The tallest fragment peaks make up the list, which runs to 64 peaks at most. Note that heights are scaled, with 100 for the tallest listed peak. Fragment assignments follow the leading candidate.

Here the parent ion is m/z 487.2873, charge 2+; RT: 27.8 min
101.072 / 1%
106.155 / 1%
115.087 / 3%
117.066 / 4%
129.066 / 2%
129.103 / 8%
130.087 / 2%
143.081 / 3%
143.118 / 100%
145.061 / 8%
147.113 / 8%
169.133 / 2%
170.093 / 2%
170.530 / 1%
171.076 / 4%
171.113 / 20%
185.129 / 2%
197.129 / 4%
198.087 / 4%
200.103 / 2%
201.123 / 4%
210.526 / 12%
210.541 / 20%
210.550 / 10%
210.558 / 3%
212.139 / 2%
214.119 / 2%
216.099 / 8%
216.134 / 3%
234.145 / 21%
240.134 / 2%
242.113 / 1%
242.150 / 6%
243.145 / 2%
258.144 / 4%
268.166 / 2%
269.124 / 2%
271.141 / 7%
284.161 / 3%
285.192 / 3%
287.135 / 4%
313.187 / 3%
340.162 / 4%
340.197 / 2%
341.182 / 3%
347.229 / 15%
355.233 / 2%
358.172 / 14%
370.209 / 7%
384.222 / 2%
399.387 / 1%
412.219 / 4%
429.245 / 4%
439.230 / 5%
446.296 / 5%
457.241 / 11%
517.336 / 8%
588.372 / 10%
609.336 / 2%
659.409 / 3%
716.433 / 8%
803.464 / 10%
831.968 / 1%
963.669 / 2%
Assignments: a2 at 143.118, y2 at 234.145, b2 at 171.113, y3 at 347.229, b6 at 457.241, y6 at 588.372, y9 at 803.464, SG internal at 145.061, y1-H2O at 129.103, y1 at 147.113, y8 at 716.433, SGA internal at 216.099, y5 at 517.336, GAAA internal at 271.141, AAV internal at 242.150, y4 at 446.296, b6-H2O at 439.230, SGA-H2O internal at 198.087, a6 at 429.245, SG-CO internal at 117.066, LS internal at 201.123, SGAA internal at 287.135, b3 at 258.144, y2-H2O at 216.134, AA-CO internal at 115.087, y7 at 659.409, AA internal at 143.081, AAAV internal at 313.187, b3-H2O at 240.134, GAA internal at 200.103, AAVI internal at 355.233, AAA internal at 214.119, y1-NH3 at 130.087, b8-H2O at 609.336, GA internal at 129.066, GA-CO internal at 101.072
Best candidate: GLSGAAAVISK
Estimated probability: 0.99
Mods: none | Chemical formula: C42H76N12O14 | Precursor mass error: -0.4 ppm | Matched intensity: 73% | From protein: ADP/ATP translocase (BOX15_Mlig015634g1, A0A267FYQ0) | Protein positions: 18-28 | Species: Macrostomum lignano

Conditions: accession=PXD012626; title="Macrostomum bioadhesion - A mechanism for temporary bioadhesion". organism=Macrostomum lignano. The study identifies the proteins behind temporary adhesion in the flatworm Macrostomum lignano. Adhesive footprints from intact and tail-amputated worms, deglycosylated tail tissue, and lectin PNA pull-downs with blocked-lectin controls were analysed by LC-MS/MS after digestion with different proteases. Experimental condition: strain: DV1. Digestion was done with trypsin. The measurements used Q Exactive as the mass spectrometer and HCD for fragmentation.